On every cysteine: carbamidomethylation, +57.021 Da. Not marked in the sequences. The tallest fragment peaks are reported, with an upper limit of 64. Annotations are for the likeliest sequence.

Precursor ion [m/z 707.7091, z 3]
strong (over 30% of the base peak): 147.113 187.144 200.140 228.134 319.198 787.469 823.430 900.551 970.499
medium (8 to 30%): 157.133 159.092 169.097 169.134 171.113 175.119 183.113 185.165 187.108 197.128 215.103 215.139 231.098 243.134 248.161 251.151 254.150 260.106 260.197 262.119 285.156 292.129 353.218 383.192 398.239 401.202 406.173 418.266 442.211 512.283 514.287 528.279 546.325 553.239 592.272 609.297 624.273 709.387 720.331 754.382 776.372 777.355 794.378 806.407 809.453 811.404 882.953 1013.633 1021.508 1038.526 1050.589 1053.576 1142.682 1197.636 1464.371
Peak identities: 147.113 is y1, 171.113 is b2, 248.161 is y2, 285.156 is internal-GIN, 319.198 is y3, 398.239 is b4, 406.173 is internal-NYQ, 418.266 is y4, 512.283 is b5, 546.325 is y5, 553.239 is internal-FNYQ, 609.297 is b6-NH3, 709.387 is y6, 754.382 is b7, 794.378 is b8-NH3, 806.407 is y7-NH3, 811.404 is b8, 823.430 is y7, 970.499 is y8, 1021.508 is b10-NH3, 1038.526 is b10, 1197.636 is y10
Interpretation: LGINNNQGINIFNYQVATK [99%]
Modified residues: none
Formula: C94H149N27O29
Mass error: +1.9 ppm
Bond coverage: 15 of 18
Organism: Dicentrarchus labrax

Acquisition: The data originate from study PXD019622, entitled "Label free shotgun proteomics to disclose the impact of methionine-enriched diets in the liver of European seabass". The sample was sourced from Dicentrarchus labrax. Sample details: material: liver; time: 85 days of feeding. enzyme=trypsin. For these measurements the instrument was Q Exactive.